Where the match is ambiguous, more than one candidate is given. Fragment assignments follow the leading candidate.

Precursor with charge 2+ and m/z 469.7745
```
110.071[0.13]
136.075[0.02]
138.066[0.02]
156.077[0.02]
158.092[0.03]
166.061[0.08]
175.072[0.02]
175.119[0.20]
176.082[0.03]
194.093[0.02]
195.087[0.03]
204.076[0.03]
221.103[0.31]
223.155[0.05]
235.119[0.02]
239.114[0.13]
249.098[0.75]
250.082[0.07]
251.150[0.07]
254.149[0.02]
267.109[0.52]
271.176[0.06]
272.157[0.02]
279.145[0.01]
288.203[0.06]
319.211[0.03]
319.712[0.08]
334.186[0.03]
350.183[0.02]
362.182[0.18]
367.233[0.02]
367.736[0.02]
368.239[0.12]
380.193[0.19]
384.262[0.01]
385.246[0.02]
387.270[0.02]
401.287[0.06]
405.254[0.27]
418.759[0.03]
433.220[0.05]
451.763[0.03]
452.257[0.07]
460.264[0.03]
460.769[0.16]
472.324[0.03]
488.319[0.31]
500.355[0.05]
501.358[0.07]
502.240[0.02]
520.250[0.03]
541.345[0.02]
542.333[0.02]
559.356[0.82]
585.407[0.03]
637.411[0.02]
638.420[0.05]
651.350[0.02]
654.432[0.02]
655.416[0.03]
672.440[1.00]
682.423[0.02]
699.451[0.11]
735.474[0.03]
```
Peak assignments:
ion	m/z
H immonium	110.071
y1-NH3	158.092
y1	175.119
internal-HL-CO	223.155
a2	239.114
b2-H2O	249.098
internal-HL	251.150
b2	267.109
y2-NH3	271.176
y2	288.203
b3-H2O	362.182
b3	380.193
y3-NH3	384.262
internal-LASL	385.246
y3	401.287
y7++	405.254
b4-H2O	433.220
p-H2O++	460.769
y4	488.319
b5-H2O	520.250
y5-H2O	541.345
y5-NH3	542.333
y5	559.356
b6	651.350
y6-H2O	654.432
y6-NH3	655.416
y6	672.440
Interpretation: EHLASLIR
Reliability: firm, 99%
Modifications: none; Formula: C41H71N13O12; Calculated mass: 937.5345 Da; Precursor error: -0.1 ppm; Precursor neutral mass: 937.534 Da; Order not shown by the fragments: none

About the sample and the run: The sample: run type: standard. Fragmentation method: HCD. Sample: chemically synthesised peptides.